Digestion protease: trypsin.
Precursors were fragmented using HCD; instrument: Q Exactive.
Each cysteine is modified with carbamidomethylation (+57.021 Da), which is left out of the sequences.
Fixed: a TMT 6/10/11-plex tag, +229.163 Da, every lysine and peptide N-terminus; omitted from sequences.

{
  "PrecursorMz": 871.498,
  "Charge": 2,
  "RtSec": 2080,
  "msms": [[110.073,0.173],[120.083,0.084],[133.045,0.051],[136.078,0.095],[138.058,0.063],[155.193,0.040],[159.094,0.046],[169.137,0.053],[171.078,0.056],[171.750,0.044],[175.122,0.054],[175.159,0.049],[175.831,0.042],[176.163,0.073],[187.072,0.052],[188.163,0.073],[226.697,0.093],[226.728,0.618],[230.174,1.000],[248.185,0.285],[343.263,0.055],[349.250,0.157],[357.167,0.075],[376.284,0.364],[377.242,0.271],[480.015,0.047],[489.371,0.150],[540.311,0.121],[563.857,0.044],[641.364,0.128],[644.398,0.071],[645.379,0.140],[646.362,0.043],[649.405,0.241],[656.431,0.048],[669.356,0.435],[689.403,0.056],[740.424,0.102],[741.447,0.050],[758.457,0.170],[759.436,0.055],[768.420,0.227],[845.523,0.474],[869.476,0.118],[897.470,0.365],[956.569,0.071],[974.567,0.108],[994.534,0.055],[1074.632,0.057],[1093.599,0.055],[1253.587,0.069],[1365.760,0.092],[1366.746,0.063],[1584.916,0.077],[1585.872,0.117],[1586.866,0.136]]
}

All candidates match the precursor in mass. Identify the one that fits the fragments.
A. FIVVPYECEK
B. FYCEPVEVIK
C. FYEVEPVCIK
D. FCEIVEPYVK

C.

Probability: 99%
Fragment matches: 376.284 (y1); 489.371 (y2); 649.405 (y3); 845.523 (y5); 974.567 (y6); 1365.760 (y9); 377.242 (b1); 540.311 (b2); 669.356 (b3); 768.420 (b4); 897.470 (b5); 994.534 (b6); 1093.599 (b7); 1366.746 (b9); 956.569 (y6-H2O); 349.250 (a1); 641.364 (a3); 740.424 (a4); 869.476 (a5); 357.167 (int(PVC)); 120.083 (imm F); 133.045 (imm C(cam)); 136.078 (imm Y); 230.174 (whole tag)